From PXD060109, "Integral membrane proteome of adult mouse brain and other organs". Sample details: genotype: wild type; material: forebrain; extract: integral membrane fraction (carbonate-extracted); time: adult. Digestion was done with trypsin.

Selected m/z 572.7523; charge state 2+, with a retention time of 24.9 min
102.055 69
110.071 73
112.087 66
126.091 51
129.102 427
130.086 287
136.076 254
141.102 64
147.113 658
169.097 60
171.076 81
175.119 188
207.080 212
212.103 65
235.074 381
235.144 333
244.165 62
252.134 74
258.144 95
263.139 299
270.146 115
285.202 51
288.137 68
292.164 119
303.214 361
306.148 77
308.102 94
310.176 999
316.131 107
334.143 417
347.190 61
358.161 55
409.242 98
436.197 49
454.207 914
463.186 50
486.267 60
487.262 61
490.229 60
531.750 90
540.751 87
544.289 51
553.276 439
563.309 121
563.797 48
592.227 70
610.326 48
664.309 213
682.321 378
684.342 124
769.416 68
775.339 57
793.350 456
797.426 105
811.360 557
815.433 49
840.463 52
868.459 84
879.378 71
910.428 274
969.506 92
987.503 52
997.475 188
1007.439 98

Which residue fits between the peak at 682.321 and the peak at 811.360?
The gap is 129.039, which matches glutamate (E), residue mass 129.043.

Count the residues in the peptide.
It has 9 residues.

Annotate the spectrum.
  147.113 y1
  303.214 y2
  454.207 y3
  553.276 y4
  682.321 y5
  811.360 y6
  910.428 y7
  235.074 b2
  334.143 b3
  463.186 b4
  592.227 b5
  129.102 y1-H2O
  130.086 y1-NH3
  285.202 y2-H2O
  436.197 y3-H2O
  664.309 y5-H2O
  793.350 y6-H2O
  490.229 y8-H2O(2+)
  171.076 b2-CH4SO
  270.146 b3-CH4SO
  316.131 b3-H2O
  207.080 a2
  306.148 a3
  540.751 precursor-CH4SO(2+)
  308.102 int C(triox)R
  358.161 int VEE
  102.055 imm(E)
  112.087 imm(R-NH3)

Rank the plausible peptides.
  M(ox)SVEEVC(triox)RK, 90%

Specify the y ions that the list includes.
y1, y2, y3, y4, y5, y6 and y7.

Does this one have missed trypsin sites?
It contains 1, located after R8.